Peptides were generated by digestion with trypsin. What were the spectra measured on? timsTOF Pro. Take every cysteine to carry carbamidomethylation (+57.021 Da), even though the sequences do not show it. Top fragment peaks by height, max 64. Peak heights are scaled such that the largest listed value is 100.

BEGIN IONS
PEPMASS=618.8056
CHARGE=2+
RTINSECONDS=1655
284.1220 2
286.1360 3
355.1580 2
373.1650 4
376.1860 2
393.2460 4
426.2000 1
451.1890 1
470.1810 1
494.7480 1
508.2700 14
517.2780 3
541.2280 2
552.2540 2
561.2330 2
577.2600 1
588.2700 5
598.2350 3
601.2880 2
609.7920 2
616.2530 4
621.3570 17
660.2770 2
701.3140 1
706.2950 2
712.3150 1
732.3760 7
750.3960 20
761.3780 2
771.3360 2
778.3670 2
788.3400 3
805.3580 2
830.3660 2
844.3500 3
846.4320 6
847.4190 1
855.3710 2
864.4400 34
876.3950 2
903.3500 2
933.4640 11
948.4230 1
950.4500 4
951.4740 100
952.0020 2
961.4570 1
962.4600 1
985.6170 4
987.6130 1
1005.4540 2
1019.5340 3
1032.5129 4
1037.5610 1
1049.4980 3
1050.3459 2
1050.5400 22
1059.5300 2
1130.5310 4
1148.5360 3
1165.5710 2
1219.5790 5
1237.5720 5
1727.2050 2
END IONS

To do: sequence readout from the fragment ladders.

A precursor at m/z 618.8056 with charge 2+ means a neutral mass of 1235.597 Da.

The y series is read from the C-terminus and starts from water plus a proton (19.018):
y ion 393.2460: +374.2282 = a stretch that the mass alone does not identify
y ion 508.2700: +115.0240 = D
y ion 621.3570: +113.0870 = L/I
y ion 750.3960: +129.0390 = E
y ion 864.4400: +114.0440 = N
y ion 951.4740: +87.0340 = S
y ion 1050.5400: +99.0660 = V
y ion 1165.5710: +115.0310 = D
What is left from the last y ion to MH+: 71.03 = A

b ladder, read from the N-terminal end, beginning with a proton (1.007):
b ion 286.1360: +285.1287 = tentatively E + R, or V + W, order unknown
b ion 373.1650: +87.0290 = S
b ion 616.2530: +243.0880 = tentatively D + Q, or E + N, or G + W, order unknown
b ion 844.3500: +228.0970 = tentatively D + L/I, or E + V, or M + P, or N + N, order unknown
Remaining mass between the last b ion and MH+ - H2O: 374.24 = a stretch that the mass alone does not identify

These steps get as far as ADVSNELD<374.2282>, leaving the gaps open. Read L as L or I.

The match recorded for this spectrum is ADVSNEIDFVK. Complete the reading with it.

The gap of 374.2282 is FVK, calculated 374.232.
The peptide's calculated mass is 1235.603 Da.

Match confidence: 99%
Fragment annotation: 286.1360 is b3 | 355.1580 is b4-18 | 373.1650 is b4 | 376.1860 is int IDF | 393.2460 is y3 | 470.1810 is b5-17 | 508.2700 is y4 | 598.2350 is b6-18 | 609.7920 is precursor-18^2 | 616.2530 is b6 | 621.3570 is y5 | 712.3150 is b7-17 | 732.3760 is y6-18 | 750.3960 is y6 | 844.3500 is b8 | 846.4320 is y7-18 | 847.4190 is y7-17 | 864.4400 is y7 | 933.4640 is y8-18 | 951.4740 is y8 | 1032.5129 is y9-18 | 1050.5400 is y9 | 1148.5360 is y10-17 | 1165.5710 is y10